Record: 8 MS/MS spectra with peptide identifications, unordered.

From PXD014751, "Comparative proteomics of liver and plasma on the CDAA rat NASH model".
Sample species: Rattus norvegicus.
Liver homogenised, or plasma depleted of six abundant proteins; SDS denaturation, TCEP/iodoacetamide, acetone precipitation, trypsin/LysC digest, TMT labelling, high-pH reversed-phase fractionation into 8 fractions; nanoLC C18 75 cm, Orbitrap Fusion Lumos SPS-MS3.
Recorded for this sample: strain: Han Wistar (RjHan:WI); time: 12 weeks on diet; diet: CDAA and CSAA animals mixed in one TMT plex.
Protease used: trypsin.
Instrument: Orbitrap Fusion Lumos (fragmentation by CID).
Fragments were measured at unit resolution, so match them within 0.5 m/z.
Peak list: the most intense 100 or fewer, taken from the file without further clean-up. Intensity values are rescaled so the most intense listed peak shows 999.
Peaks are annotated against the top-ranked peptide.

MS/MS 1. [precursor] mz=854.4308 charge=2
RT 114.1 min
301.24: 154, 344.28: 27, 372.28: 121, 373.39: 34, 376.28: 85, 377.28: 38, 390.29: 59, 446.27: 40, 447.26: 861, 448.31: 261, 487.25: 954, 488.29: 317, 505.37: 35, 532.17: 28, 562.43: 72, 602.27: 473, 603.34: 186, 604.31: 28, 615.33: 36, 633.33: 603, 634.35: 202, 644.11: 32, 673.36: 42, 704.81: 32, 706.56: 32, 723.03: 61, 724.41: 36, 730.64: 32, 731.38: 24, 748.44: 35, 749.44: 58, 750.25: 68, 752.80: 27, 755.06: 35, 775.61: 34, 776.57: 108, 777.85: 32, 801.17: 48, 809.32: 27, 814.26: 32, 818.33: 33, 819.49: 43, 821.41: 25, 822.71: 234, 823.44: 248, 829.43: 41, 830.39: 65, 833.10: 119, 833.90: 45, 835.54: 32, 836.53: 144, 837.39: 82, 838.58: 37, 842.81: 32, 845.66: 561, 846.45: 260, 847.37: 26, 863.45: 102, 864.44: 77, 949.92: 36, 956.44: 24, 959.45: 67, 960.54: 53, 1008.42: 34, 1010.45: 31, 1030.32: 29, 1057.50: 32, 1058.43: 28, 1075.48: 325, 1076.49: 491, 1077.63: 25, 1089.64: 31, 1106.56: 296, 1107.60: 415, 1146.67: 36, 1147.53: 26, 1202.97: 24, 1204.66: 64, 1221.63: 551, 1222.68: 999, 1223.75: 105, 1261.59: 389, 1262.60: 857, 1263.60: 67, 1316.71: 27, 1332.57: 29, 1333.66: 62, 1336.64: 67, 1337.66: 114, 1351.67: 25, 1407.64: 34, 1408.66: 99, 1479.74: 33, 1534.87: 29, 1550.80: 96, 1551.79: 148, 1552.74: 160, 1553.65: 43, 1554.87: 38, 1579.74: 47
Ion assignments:
- 301.24: b1
- 344.28: a2
- 372.28: b2
- 373.39: b2 isotope
- 376.28: y1
- 447.26: y2
- 448.31: y2 isotope
- 487.25: b3
- 488.29: b3 isotope
- 562.43: y3
- 602.27: b4
- 603.34: b4 isotope
- 615.33: y4-H2O
- 633.33: y4
- 634.35: y4 isotope
- 748.44: y5
- 749.44: b5
- 845.66: p-H2O^2
- 863.45: b6
- 959.45: y7
- 1057.50: b8-H2O
- 1075.48: b8
- 1106.56: y8
- 1146.67: b9
- 1147.53: b9 isotope
- 1204.66: y9-NH3
- 1221.63: y9
- 1261.59: b10
- 1332.57: b11
- 1336.64: y10
- 1407.64: y11
Suggested sequence: [+229.1629]-AAN[+0.9840]DFNPDADAK[+229.1629]
Confidence: firm, 99%
Molecular formula: C68[13C]8H116N16[15N]2O26
Mass error: -2.7 ppm
Residues the ladder does not order: none

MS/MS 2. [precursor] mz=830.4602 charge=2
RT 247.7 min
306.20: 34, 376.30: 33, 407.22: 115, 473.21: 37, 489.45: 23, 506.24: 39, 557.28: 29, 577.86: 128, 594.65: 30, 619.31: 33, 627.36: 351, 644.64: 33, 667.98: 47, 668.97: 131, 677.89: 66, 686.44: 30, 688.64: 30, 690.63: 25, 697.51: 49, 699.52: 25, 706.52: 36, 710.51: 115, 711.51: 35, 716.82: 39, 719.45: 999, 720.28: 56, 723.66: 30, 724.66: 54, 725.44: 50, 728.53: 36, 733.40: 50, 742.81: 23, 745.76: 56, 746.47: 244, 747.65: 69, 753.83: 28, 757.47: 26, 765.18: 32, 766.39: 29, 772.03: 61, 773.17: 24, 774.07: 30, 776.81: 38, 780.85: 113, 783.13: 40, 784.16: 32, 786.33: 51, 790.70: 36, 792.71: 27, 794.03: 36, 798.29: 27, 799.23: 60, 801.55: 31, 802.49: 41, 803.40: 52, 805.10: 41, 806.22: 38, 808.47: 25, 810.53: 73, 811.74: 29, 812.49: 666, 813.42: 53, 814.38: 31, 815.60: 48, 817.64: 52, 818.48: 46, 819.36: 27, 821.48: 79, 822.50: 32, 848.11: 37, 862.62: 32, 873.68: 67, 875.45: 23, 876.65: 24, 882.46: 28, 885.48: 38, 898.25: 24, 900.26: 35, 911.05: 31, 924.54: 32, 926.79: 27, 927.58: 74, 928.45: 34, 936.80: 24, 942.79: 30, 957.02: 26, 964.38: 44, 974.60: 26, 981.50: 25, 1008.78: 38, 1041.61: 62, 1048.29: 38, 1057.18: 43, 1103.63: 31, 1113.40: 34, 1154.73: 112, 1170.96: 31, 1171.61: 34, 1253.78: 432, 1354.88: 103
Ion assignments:
- 306.20: y2
- 407.22: y3
- 506.24: y4
- 619.31: y5
- 686.44: b4
- 733.40: y6
- 927.58: b6
- 928.45: b6 isotope
- 974.60: y8
- 1041.61: b7
- 1103.63: y9
- 1154.73: b8
- 1253.78: b9
- 1354.88: b10
Suggested sequence: [+229.1629]-DVIEQLNLVTTW
Confidence: firm, 99%
Molecular formula: C73[13C]4H123N16[15N]O23
Mass error: -1.4 ppm
Residues the ladder does not order: D1-I3, Q5-L6, T11-W12

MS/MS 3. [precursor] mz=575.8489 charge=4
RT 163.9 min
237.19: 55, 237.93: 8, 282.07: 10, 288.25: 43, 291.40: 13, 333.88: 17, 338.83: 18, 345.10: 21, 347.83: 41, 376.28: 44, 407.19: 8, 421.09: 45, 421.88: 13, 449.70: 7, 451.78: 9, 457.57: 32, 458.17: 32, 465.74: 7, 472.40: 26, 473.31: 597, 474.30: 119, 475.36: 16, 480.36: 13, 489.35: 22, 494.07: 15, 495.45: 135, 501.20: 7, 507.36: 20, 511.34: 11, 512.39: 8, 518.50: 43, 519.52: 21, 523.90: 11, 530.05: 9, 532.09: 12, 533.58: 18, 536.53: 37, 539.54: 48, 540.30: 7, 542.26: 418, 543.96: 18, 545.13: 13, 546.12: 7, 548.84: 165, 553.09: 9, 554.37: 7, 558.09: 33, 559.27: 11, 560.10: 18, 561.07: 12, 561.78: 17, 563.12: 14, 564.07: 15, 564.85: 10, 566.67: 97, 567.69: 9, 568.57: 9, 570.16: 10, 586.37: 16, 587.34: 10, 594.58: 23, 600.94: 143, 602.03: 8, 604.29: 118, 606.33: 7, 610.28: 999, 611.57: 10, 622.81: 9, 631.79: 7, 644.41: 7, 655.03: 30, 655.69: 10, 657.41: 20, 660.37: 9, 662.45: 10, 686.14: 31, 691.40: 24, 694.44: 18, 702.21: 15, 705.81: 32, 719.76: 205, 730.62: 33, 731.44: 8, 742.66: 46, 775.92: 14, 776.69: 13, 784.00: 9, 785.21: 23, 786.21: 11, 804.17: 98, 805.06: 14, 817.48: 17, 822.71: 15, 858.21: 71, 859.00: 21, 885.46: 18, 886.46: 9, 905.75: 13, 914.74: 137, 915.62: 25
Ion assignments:
- 237.19: y2^2
- 347.83: b4^2
- 376.28: y1
- 473.31: y2
- 474.30: y2 isotope
- 495.45: b9^3
- 548.84: b10^3
- 566.67: b11-H2O^3 or b11-NH3^3
- 610.28: b12^3
- 657.41: y4
- 686.14: b8^2
- 730.62: y9^2
- 742.66: b9^2
- 804.17: y10^2
- 858.21: b11^2
- 914.74: b12^2
Suggested sequence: [+229.1629]-IHTLFGDK[+229.1629]LC[+57.0215]AIPK[+229.1629]
Confidence: firm, 99%
Molecular formula: C98[13C]12H181N22[15N]3O25S
Mass error: -1.3 ppm
Species: Rattus norvegicus
Residues the ladder does not order: I1-L4, G6-K8

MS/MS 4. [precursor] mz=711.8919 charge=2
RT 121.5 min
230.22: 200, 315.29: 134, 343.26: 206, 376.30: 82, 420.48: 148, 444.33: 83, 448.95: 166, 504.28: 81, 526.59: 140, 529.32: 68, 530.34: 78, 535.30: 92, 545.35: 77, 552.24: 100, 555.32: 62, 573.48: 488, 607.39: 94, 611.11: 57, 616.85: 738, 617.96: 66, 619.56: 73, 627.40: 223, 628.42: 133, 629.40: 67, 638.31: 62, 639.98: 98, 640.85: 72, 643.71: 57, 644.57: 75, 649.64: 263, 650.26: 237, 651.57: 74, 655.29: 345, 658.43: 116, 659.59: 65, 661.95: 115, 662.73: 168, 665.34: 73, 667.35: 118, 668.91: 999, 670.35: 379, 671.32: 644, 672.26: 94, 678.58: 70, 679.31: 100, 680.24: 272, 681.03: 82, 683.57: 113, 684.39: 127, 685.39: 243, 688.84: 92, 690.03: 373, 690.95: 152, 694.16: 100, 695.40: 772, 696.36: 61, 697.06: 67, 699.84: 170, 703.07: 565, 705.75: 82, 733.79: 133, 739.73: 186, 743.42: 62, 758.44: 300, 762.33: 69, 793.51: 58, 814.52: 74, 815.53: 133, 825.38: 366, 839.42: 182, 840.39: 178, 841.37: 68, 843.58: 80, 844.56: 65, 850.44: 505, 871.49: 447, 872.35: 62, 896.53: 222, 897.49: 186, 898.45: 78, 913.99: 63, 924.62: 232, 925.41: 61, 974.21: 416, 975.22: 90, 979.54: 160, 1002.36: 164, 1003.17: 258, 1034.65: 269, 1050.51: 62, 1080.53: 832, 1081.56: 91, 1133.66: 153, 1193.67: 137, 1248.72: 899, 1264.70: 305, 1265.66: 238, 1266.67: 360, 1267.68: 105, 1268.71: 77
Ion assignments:
- 315.29: a1
- 343.26: b1
- 444.33: b2
- 535.30: y4-NH3
- 545.35: a3
- 552.24: y4
- 555.32: b3-H2O
- 573.48: b3
- 665.34: y5
- 703.07: p-H2O^2
- 758.44: b5
- 793.51: y6
- 843.58: a6
- 850.44: y7
- 871.49: b6
- 872.35: b6 isotope
- 979.54: y8
- 1034.65: b7
- 1080.53: y9
- 1081.56: y9 isotope
- 1133.66: b8
- 1248.72: b9
Suggested sequence: [+229.1629]-ITEGQIYVDR
Confidence: firm, 99%
Molecular formula: C60[13C]4H104N15[15N]O20
Mass error: -1.7 ppm
Residues the ladder does not order: none

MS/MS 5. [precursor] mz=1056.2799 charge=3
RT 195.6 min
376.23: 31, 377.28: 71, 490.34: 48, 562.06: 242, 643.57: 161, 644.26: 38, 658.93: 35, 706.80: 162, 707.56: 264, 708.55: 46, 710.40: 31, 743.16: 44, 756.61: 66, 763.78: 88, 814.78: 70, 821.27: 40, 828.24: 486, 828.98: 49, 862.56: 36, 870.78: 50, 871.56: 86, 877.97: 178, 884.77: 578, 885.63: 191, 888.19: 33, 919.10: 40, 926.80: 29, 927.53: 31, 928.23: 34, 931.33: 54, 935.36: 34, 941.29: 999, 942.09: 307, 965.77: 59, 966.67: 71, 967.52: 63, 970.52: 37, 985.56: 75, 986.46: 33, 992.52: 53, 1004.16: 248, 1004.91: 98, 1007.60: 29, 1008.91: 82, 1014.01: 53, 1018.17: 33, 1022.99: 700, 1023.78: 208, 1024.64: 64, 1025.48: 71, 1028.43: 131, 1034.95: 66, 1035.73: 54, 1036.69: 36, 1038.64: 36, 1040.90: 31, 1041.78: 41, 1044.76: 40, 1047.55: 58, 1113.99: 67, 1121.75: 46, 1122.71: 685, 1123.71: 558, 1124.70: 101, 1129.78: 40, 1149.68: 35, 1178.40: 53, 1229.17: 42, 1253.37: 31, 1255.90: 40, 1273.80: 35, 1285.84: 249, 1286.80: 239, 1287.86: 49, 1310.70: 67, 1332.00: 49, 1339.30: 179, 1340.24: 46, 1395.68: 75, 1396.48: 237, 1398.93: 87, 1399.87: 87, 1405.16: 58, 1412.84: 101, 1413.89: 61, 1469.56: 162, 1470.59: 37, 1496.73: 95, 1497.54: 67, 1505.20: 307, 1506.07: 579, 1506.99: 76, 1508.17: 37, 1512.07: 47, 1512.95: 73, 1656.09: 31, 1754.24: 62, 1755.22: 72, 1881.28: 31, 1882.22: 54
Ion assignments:
- 376.23: y1
- 377.28: b1
- 490.34: b2
- 562.06: y5^2
- 643.57: y6^2
- 706.80: b8^2
- 710.40: b4
- 763.78: b9^2
- 821.27: y9^2
- 828.24: b10^2
- 862.56: y3
- 877.97: y10^2
- 884.77: b11^2
- 935.36: y11^2
- 941.29: b12^2
- 1007.60: y4-H2O
- 1022.99: b13^2
- 1113.99: y12^2
- 1122.71: y5
- 1123.71: y5 isotope
- 1178.40: y13^2
- 1285.84: y6
- 1286.80: y6 isotope
- 1398.93: y7
- 1399.87: y7 isotope
- 1412.84: b8
- 1413.89: b8 isotope
- 1512.07: y8
- 1754.24: y10
- 1755.22: y10 isotope
- 1881.28: b12
Suggested sequence: [+229.1629]-FLGYTEK[+229.1629]DIELLYPYK[+229.1629]EK[+229.1629] via the M+1 peak
Confidence: firm, 99%
Molecular formula: C140[13C]16H241N25[15N]4O39
Species: Rattus norvegicus
Residues the ladder does not order: G3-Y4, P14-Y15, K16-E17

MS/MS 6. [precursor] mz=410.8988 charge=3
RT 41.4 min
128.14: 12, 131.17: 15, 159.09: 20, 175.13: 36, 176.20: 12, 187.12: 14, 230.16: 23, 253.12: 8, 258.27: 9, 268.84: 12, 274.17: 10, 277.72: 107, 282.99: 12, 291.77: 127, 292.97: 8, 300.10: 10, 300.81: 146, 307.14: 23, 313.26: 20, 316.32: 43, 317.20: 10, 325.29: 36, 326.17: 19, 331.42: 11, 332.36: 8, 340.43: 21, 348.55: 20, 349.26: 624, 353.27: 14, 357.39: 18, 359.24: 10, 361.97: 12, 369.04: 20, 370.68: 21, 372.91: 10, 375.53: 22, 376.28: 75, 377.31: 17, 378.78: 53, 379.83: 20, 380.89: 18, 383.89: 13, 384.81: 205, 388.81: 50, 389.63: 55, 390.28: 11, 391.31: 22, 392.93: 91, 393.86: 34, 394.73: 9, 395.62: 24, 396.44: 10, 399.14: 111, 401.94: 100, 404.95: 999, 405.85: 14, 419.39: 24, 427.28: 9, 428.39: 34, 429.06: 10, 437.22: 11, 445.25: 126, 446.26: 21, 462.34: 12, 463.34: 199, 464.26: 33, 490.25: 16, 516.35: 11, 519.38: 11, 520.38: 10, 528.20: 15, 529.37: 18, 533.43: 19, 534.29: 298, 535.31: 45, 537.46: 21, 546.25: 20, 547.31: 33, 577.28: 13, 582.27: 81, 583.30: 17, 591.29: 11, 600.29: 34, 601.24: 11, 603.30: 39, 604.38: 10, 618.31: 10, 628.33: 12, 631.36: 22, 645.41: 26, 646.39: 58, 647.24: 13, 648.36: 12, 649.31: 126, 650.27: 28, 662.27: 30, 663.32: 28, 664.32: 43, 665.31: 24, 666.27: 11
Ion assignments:
- 291.77: b3^2
- 325.29: y4^2
- 349.26: b4^2
- 376.28: y1
- 377.31: y1 isotope
- 384.81: b5^2 or y5-H2O^2
- 404.95: p-H2O^3
- 445.25: b2
- 463.34: y2
- 464.26: y2 isotope
- 534.29: y3
- 535.31: y3 isotope
- 582.27: b3
- 583.30: b3 isotope
- 631.36: y4-H2O
- 649.31: y4
- 650.27: y4 isotope
Suggested sequence: [+229.1629]-SQHN[+0.9840]ASK[+229.1629]
Confidence: good, 95%
Molecular formula: C46[13C]8H89N13[15N]2O17
Mass error: -2.0 ppm
Species: Rattus norvegicus
Residues the ladder does not order: S1-Q2

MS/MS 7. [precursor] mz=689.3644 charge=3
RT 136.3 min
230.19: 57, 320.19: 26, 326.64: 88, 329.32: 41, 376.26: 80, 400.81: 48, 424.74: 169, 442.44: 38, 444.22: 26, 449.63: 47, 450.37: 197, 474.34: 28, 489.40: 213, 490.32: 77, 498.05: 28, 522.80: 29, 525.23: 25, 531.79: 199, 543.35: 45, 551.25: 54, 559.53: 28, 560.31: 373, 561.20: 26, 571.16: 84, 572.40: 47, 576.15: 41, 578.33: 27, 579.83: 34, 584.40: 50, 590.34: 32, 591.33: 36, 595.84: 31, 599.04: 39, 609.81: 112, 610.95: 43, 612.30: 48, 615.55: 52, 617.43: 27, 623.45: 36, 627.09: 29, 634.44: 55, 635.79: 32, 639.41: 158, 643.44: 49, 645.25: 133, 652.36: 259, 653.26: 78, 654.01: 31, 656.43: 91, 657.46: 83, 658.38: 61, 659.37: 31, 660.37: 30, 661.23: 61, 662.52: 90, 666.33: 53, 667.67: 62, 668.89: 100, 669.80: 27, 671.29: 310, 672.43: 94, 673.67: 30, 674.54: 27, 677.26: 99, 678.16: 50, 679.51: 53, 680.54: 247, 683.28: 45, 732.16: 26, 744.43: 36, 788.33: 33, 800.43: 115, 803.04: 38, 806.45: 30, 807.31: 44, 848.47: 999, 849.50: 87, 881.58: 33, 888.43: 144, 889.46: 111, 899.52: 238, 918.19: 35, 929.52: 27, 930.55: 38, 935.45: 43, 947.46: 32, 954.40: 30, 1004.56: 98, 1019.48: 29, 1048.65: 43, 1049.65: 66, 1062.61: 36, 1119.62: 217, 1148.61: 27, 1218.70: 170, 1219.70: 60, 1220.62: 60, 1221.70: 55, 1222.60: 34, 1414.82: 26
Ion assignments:
- 326.64: y6^2
- 329.32: b1
- 376.26: y7^2
- 424.74: y8^2
- 450.37: b6^2
- 474.34: y9^2
- 531.79: b7^2
- 560.31: b8^2
- 584.40: y11^2
- 609.81: b9^2
- 652.36: y6
- 653.26: y6 isotope
- 800.43: b5
- 848.47: y8
- 849.50: y8 isotope
- 899.52: b6
- 918.19: b15^2
- 929.52: y9-H2O
- 947.46: y9
- 1004.56: y10
- 1062.61: b7
- 1119.62: b8
- 1218.70: b9
- 1219.70: b9 isotope
- 1414.82: b11
Suggested sequence: [+229.1629]-VEEVNVYGVPVPGHEGR
Confidence: firm, 99%
Molecular formula: C89[13C]4H145N24[15N]O28
Mass error: -4.0 ppm
Residues the ladder does not order: E2-N5, P12-E15, G16-R17

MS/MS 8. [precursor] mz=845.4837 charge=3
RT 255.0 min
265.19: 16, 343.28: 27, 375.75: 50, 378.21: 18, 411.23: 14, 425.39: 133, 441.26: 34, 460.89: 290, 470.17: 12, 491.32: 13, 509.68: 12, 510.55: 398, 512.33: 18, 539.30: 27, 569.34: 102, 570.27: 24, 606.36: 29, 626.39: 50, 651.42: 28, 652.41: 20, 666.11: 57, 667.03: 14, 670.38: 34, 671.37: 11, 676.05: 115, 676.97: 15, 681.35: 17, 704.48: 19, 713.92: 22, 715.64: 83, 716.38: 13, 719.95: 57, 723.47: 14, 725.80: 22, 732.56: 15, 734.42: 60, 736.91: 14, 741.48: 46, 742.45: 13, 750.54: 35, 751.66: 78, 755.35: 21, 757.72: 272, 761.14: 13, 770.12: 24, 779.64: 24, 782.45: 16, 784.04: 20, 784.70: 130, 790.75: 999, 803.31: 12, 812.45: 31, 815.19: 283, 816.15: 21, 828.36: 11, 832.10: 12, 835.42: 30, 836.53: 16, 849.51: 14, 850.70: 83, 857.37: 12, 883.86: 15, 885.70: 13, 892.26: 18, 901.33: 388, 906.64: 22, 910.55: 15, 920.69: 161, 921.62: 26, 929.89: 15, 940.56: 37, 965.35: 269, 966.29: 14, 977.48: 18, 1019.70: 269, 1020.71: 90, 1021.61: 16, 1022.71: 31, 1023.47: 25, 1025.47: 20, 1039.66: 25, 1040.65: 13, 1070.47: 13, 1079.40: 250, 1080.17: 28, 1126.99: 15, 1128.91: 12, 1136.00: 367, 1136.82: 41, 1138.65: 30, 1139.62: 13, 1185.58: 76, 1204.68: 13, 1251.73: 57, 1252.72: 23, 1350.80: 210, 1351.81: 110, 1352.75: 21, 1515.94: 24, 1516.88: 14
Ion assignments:
- 343.28: b1
- 425.39: b6^2
- 460.89: b7^2
- 510.55: b8^2
- 606.36: y5
- 651.42: b4
- 666.11: b11^2
- 715.64: b12^2
- 734.42: y7
- 750.54: b5
- 779.64: b13^2
- 815.19: b14^2
- 835.42: y8
- 836.53: y8 isotope
- 850.70: b15^2
- 901.33: b16^2
- 906.64: y9
- 920.69: b7
- 921.62: b7 isotope
- 965.35: b18^2
- 1019.70: b8
- 1020.71: b8 isotope
- 1022.71: b19^2
- 1079.40: b20^2
- 1136.00: b21^2
- 1515.94: y15
- 1516.88: y15 isotope
Suggested sequence: [+229.1629]-LPPNVVAVPDVVQAATGADILVF
Confidence: good, 90%
Molecular formula: C115[13C]4H193N26[15N]O33
Mass error: -2.6 ppm
Species: Rattus norvegicus
Residues the ladder does not order: P2-N4, P9-V11, G17-A18, V22-F23